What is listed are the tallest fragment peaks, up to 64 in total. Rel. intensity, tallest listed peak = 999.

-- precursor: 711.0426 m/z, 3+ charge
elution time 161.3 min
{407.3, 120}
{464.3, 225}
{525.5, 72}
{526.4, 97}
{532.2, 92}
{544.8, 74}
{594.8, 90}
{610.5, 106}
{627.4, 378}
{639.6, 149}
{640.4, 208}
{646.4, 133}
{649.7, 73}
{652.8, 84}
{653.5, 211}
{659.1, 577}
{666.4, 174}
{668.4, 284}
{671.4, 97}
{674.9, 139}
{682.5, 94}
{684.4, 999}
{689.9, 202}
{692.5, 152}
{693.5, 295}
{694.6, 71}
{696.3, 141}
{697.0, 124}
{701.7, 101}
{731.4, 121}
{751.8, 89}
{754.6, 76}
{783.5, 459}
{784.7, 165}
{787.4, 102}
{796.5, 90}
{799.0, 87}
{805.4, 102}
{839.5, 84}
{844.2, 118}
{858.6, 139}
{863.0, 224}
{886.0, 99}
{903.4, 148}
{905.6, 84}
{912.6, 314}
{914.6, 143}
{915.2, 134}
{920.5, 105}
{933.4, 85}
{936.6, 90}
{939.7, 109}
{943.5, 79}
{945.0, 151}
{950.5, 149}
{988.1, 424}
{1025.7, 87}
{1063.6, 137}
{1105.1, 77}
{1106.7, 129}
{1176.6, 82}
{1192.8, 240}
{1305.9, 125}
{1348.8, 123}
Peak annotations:
y3 407.3
y4 464.3
y5 627.4
y6 684.4
y7 783.5
y8 912.6
y9 1025.7
y10^2+ 594.8
y11^2+ 668.4
y16^2+ 939.7
y17^2+ 988.1
b6 682.5
b7 796.5
b8 943.5
b9 1106.7
b11 1348.8
b11^2+ 674.9
b15^2+ 863.0
b16^2+ 936.6
b9-H2O^2+ 544.8
b10^2+ or y5-NH3 610.5
Suggested sequence: [+43.0058]-LPSELVNFYLEVGYGFIK
How sure: probable
Molecular formula: C103H151N21O28 | Bond coverage: 13 of 17 | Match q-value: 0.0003 | Organism: Bacillus subtilis

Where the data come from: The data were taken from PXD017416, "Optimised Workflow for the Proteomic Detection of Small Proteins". Sampled organism(s): Bacillus subtilis subsp. subtilis str. 168. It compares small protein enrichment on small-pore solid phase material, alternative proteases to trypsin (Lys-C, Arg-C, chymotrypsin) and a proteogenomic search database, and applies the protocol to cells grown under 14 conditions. Sample details: strain: 168 trp+; material: cells; extract: Lys-C digest; method: LTQ Orbitrap Elite, CID. The enzyme used for digestion was trypsin. Which fragmentation method? CID. Fragment tolerance: 0.5 m/z.